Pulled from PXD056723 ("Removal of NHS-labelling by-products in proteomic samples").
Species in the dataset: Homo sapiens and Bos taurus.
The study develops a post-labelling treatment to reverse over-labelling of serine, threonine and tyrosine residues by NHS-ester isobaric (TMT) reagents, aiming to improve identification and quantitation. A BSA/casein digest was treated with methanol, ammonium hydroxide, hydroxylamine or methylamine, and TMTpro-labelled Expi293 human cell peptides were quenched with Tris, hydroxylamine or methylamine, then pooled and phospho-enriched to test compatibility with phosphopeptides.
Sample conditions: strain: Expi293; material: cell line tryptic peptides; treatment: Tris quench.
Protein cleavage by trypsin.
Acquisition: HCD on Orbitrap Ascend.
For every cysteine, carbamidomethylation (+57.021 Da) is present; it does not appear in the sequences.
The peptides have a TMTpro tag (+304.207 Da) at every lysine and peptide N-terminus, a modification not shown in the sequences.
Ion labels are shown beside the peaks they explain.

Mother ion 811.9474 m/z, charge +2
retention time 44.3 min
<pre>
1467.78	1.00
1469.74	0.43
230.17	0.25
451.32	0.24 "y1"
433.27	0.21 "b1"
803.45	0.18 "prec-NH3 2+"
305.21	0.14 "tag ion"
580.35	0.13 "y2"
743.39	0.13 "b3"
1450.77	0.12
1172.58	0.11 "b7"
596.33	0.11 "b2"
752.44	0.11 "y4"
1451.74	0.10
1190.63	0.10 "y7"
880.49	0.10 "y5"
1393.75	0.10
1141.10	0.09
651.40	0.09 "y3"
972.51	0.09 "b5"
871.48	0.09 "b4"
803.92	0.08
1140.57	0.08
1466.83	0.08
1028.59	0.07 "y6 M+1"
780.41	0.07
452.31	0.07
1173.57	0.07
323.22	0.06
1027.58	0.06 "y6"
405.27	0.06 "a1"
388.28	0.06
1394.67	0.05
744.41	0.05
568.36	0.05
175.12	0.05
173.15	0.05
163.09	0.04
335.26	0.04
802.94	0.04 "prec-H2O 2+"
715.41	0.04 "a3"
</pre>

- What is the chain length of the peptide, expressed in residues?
  Peptide length = 8 residues.

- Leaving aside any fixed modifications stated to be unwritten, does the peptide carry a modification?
  No modifications to list.

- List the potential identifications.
  #1 QYFQTAEK: 0.99

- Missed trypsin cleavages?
  It has none.

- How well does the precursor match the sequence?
  Against the calculated m/z of 811.9553, the error is -9.8 ppm.

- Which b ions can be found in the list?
  b1, b2, b3, b4, b5 and b7.